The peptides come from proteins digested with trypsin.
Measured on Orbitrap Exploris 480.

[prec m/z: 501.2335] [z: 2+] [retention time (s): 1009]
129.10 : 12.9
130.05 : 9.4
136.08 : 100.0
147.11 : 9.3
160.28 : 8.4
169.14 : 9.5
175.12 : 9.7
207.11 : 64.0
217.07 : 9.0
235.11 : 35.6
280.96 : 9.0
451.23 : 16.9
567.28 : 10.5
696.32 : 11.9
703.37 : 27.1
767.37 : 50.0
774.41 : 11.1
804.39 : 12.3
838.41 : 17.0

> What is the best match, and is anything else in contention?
{"YAAESSVM(ox)K": "99%"}

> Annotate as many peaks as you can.
147.11 = y1 | 567.28 = y5 | 696.32 = y6 | 767.37 = y7 | 838.41 = y8 | 235.11 = b2 | 129.10 = y1-H2O | 703.37 = y7-CH4SO | 774.41 = y8-CH4SO | 207.11 = a2 | 136.08 = immonium Y